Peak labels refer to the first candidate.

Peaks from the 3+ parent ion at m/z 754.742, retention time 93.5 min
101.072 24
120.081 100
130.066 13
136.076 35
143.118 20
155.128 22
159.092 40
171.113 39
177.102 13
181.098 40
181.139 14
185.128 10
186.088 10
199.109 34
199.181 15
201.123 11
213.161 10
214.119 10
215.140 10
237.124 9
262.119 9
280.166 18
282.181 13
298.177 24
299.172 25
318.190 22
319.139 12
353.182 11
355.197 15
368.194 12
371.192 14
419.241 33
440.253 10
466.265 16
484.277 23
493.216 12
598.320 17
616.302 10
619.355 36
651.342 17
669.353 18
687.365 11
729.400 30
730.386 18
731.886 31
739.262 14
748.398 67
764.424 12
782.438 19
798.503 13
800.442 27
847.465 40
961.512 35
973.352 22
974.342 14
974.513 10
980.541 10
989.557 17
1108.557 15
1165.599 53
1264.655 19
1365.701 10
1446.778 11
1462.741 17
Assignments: 155.128 y1, 318.190 y2, 419.241 y3, 619.355 y5, 748.398 y6, 847.465 y7, 961.512 y8, 1108.557 y9, 1165.599 y10, 1264.655 y11, 1365.701 y12, 1462.741 y13, 731.886 y13(2+), 171.113 b2, 299.172 b3, 687.365 b7, 800.442 b8, 730.386 y6-18, 368.194 b4-18, 669.353 b7-18, 782.438 b8-18, 980.541 b10-18, 143.118 a2, 181.098 int(PT-18), 186.088 int(GQ), 199.109 int(PT), 201.123 int(VT), 214.119 int(NV), 215.140 int(TI), 262.119 int(FN), 280.166 int(PTV-18), 298.177 int(PTV), 319.139 int(GFN), 355.197 int(PTVG), 101.072 Q immonium, 120.081 F immonium, 136.076 Y immonium
Call: LGQSVTTIPTVGFNVETVTYK(+8) (0.99)
Modifications: a heavy SILAC label on K21 | Chemical formula: C96[13C]6H164N22[15N]2O33 | Monoisotopic mass: 2261.2035 Da | Protein match: ADP-ribosylation factor 6 (ARF6, P62330) | Location: 35-55 | Order not shown by the fragments: L1-G2, S4-T7, T17-V18

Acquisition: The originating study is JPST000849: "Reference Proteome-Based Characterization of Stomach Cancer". The sample was sourced from Homo sapiens. Gastric cancer cell lysates mixed with a heavy SILAC-labelled reference proteome, digested, peptides fractionated, and fractions analysed by LC-MS/MS on a Q Exactive. Recorded for this sample: strain: SNU-1; material: cells; health: stomach cancer; fraction: fraction 7. Cleaved with trypsin. Precursors were fragmented using HCD; instrument: Q Exactive.